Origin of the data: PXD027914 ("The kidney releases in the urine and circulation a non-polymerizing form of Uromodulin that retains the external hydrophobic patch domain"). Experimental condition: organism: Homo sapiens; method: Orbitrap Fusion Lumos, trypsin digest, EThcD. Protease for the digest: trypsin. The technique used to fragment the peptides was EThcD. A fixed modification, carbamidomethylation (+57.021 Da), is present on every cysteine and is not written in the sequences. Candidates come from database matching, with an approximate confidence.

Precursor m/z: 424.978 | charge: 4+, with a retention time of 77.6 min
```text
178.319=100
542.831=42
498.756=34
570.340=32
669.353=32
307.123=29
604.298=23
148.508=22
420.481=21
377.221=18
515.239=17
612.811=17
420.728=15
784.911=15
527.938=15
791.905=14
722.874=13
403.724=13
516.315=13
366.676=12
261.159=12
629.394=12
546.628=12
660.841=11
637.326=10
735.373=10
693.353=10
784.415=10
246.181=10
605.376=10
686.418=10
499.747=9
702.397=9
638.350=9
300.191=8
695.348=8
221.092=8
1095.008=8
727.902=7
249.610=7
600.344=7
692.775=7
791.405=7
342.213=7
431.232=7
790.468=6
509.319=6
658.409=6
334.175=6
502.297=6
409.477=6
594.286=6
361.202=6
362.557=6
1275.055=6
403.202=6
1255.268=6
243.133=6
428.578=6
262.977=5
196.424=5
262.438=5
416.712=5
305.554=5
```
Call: VHNM[Oxidation]DPLRDLLMVK [99%]
Mods: oxidation on M4
Chemical formula: C73H125N21O21S2
Intensity explained: 39%
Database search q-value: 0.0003
Measured neutral mass: 1695.883 Da
Order taken from the database: N3-M4, P6-R8, D9-L10
Matched peaks:
mz,ion
246.181,y2
249.610,b4++
307.123,b5++
361.202,z3
377.221,y3
403.202,b10+++
498.756,c8++
515.239,c4
527.938,z13+++
542.831,y9++
600.344,y10++
604.298,b10++
612.811,c10++
660.841,b11++
669.353,c11++
702.397,z6
722.874,z12++
784.415,c13++
784.911,c13++ M+1
791.405,z13++